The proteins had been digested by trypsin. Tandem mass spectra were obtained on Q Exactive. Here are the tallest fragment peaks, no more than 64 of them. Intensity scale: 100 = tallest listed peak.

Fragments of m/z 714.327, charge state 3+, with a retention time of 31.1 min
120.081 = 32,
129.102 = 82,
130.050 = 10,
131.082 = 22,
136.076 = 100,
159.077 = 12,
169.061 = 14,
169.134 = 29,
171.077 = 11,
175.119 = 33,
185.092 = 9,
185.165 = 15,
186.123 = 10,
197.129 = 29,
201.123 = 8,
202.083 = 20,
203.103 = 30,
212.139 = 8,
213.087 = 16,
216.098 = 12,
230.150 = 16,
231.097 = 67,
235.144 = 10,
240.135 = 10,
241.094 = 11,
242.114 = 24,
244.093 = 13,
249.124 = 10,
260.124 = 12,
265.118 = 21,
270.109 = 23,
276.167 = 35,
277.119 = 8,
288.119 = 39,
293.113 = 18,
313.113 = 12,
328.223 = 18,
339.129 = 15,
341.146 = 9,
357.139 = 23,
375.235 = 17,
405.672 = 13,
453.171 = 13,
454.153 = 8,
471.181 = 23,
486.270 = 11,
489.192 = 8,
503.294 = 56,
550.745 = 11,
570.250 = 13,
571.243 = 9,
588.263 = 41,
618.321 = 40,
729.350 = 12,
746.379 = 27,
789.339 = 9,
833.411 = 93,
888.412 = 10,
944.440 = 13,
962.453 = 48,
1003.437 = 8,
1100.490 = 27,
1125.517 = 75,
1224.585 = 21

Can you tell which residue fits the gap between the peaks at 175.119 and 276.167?
The residue mass of threonine (T) is 101.048, which matches the gap of 101.048.

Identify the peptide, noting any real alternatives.
  (ac)-SGTSNVGNSAVYESQDQVTR - 0.99

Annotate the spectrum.
b1+ (130.050) | immonium Y (136.076) | a2+ (159.077) | b2-H2O+ (169.061) | y1+ (175.119) | int(VT) (201.123) | int(SN) (202.083) | int(SQ) (216.098) | int(QD) (244.093) | a3+ (260.124) | int(YE-CO) (265.118) | b3-H2O+ (270.109) | y2+ (276.167) | b3+ (288.119) | int(YE) (293.113) | b4-H2O+ (357.139) | y3+ (375.235) | b5-H2O+ (471.181) | y4-NH3+ (486.270) | b5+ (489.192) | y4+ (503.294) | b6-H2O+ (570.250) | b6+ (588.263) | y5+ (618.321) | y6-NH3+ (729.350) | y6+ (746.379) | y7+ (833.411) | y8-H2O+ (944.440) | y8+ (962.453) | y9+ (1125.517) | y10+ (1224.585)

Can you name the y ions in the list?
y1, y2, y3, y4, y5, y6, y7, y8, y9 and y10.

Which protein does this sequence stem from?
Uncharacterized protein (AA0117_g9792, A0A177DLT8, Alternaria alternata), residues 2 to 21.

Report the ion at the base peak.
It is immonium Y at m/z 136.076: the immonium ion of tyrosine.

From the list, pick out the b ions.
b1, b3, b5 and b6.